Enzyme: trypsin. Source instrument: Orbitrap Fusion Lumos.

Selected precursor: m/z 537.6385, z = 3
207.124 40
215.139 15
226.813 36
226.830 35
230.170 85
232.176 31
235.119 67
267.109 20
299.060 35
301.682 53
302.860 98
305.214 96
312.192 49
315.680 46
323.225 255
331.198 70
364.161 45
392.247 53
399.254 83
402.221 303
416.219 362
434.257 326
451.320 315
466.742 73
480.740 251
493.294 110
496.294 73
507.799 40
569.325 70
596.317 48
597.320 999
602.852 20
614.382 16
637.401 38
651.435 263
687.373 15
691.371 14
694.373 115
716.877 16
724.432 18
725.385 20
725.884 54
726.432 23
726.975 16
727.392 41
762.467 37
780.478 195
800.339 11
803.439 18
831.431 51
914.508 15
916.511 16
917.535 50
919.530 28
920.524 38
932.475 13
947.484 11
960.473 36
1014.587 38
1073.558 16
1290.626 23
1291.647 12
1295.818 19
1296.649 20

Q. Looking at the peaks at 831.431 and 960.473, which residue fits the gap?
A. gap=129.042; residue=glutamate (E); residue mass=129.043

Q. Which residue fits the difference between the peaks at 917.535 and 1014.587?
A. The gap is 97.052, which matches proline (P), residue mass 97.053.

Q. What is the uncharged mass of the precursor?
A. From (m/z − 1.00728) × 3 we get 1609.894 Da.

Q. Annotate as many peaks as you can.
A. 451.320 y1 +K[TMTpro], 651.435 y3 +IS, 780.478 y4 +E, 917.535 y5 +H, 1014.587 y6 +P, 507.799 y6^2, 434.257 b1 +[TMTpro]-E, 597.320 b2 +Y, 694.373 b3 +P, 831.431 b4 +H, 416.219 b4^2, 960.473 b5 +E, 480.740 b5^2, 1073.558 b6 +I, 762.467 y4-H2O, 569.325 a2, 803.439 a4, 932.475 a5, 207.124 int(PH-CO), 235.119 int(PH), 267.109 int(HE), 364.161 int(PHE), 305.214 intact tag

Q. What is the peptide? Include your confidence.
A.
  [TMTpro]-EYPHEISK[TMTpro] 99%

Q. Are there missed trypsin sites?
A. The peptide contains none.

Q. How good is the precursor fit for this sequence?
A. The deviation from the calculated m/z of 537.6393 is -1.5 ppm.